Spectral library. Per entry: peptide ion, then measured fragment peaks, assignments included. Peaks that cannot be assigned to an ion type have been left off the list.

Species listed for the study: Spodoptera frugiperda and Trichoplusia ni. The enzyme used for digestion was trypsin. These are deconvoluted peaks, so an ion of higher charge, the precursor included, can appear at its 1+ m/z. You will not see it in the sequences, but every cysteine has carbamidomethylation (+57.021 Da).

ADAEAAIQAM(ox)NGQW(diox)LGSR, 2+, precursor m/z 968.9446
1486.740 (0.128) = y(14)-CH4SO
1415.700 (0.311) = y(13)-CH4SO
1408.663 (0.173) = y(12)
1344.668 (0.514) = y(12)-CH4SO
1295.579 (0.461) = y(11)
1278.557 (0.167) = y(11)-NH3
1277.568 (0.076) = y(11)-H2O
1231.581 (1.000) = y(11)-CH4SO
1167.521 (0.388) = y(10)
1103.522 (0.851) = y(10)-CH4SO
1096.484 (0.245) = y(9)
1032.485 (0.432) = y(9)-CH4SO
949.447 (0.396) = y(8)
932.422 (0.072) = y(8)-NH3
835.404 (0.312) = y(7)
778.385 (0.077) = y(6)
650.327 (0.146) = y(5)
642.309 (0.092) = b(7)
633.299 (0.448) = y(5)-NH3
529.225 (0.607) = b(6)
511.214 (0.175) = b(6)-H2O
501.229 (0.075) = a(6)
458.188 (0.565) = b(5)
440.177 (0.364) = b(5)-H2O
432.256 (0.218) = y(4)
430.193 (0.069) = a(5)
387.151 (0.424) = b(4)
369.140 (0.275) = b(4)-H2O
359.156 (0.076) = a(4)
343.161 (0.212) = internal AEAA
319.172 (0.480) = y(3)
316.114 (0.190) = internal DAE
313.187 (0.089) = internal AIQ
272.124 (0.573) = internal AEA
262.151 (0.134) = y(2)
258.108 (0.495) = b(3)
254.112 (0.069) = internal AEA-H2O
242.150 (0.099) = internal IQ
240.098 (0.068) = b(3)-H2O
201.087 (0.411) = internal AE
200.103 (0.070) = internal QA
187.071 (0.268) = b(2)
175.119 (0.325) = y(1)
159.077 (0.073) = a(2)
143.082 (0.101) = internal AA
Confidence: 90%